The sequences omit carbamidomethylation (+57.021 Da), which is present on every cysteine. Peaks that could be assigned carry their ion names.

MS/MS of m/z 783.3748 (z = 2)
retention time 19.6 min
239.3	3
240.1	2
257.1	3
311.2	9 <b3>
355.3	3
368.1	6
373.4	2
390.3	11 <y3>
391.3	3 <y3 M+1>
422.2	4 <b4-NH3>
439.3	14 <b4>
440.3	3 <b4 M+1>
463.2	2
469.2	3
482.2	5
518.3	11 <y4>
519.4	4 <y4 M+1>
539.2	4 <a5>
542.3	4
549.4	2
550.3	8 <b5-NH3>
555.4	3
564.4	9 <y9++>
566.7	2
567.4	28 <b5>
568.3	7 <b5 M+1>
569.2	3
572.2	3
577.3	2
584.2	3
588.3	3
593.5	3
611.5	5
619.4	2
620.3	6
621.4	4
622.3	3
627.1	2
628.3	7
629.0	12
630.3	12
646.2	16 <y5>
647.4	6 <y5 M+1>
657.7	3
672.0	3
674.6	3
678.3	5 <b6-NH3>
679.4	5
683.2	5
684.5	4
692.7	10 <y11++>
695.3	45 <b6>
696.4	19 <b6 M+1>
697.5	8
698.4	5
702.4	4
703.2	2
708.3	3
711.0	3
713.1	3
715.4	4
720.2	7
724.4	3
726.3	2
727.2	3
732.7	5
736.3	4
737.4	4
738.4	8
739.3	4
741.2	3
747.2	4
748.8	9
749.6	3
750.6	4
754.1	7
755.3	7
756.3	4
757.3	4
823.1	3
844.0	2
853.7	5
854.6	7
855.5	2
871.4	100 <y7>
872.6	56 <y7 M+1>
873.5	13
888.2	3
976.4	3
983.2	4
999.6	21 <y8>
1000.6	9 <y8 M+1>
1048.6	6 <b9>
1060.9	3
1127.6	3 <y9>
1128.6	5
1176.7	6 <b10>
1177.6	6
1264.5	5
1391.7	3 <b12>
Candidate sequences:
* (pyro)-QAQQQQPQQQSQR [confident, 99%]
Mods: cyclisation to pyroglutamate on the N-terminus
Theoretical neutral mass: 1564.7342 Da
Share of listed intensity explained: 58%
Bonds covered: 9 of 12
Measured neutral mass: 1564.735 Da
Order not shown by the fragments: Q1-A2, P7-Q8, S11-Q12

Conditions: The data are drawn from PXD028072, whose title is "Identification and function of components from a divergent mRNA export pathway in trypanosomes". The analysed material came from Trypanosoma cruzi Dm28c. The digesting enzyme was trypsin. Data acquired on LTQ Orbitrap XL ETD. Fragments were measured at unit resolution, so match them within 0.5 m/z.